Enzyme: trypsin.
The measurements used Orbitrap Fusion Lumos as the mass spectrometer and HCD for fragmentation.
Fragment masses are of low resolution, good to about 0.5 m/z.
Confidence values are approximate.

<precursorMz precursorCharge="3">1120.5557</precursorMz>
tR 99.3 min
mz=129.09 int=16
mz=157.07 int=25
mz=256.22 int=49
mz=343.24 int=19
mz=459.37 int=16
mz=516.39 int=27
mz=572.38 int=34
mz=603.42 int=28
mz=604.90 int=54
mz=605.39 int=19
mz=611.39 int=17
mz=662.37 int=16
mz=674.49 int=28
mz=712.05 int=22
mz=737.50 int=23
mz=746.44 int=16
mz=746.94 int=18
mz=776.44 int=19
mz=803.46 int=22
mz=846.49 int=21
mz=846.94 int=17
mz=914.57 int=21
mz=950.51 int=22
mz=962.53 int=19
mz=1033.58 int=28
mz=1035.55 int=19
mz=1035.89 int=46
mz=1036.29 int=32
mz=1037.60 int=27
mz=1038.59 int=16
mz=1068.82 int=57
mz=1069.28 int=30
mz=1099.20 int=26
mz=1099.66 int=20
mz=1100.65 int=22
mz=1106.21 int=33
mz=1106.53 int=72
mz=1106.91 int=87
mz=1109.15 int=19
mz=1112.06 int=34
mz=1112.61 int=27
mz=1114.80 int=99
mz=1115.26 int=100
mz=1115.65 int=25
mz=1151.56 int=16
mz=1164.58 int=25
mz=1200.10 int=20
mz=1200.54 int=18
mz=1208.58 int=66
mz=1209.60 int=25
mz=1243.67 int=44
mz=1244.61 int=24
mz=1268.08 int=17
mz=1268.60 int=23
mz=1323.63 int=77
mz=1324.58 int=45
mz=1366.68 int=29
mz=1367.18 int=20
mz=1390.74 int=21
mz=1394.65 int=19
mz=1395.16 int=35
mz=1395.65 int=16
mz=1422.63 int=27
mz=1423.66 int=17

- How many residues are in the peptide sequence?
  Its length is 32 residues.

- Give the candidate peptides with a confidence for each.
  [Carbamyl]-LVSQTGPVHAPIFTMSVEVDGNSFEASGPSKK
Certainty: 0.85
Alternatives: none close

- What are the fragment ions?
  y4 at 459.37 | y5 at 516.39 | y6 at 603.42 | y7 at 674.49 | y8 at 803.46 | y9 at 950.51 | y10 at 1037.60 | y11 at 1151.56 | y12 at 1208.58 | y12(2+) at 604.90 | y13 at 1323.63 | y13(2+) at 662.37 | y14(2+) at 712.05 | y24(2+) at 1268.60 | y27(2+) at 1395.16 | y30(3+) at 1035.89 | y31(3+) at 1068.82 | b1 at 157.07 | b2 at 256.22 | b3 at 343.24 | b5 at 572.38 | b9 at 962.53 | b10 at 1033.58 | b12 at 1243.67 | b13 at 1390.74 | b14(2+) at 746.44 | b6-H2O at 611.39 | b11-H2O at 1112.61 | b16-H2O(2+) at 846.49 | y15(2+) or y22(3+) at 776.44 | y14 or b27(2+) at 1422.63 | precursor-H2O(3+) at 1114.80 | y10+i at 1038.59 | y12+i at 1209.60 | b12+i at 1244.61 | y13+i at 1324.58

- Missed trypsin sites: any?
  No cut occurred after K31, so the count is 1.

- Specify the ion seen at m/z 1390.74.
  The ion observed at m/z 1390.74 is b13. It represents the first 13 residues (LVSQTGPVHAPIF), charge 1+.

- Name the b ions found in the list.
  b1, b2, b3, b5, b9, b10, b12, b13 and b14.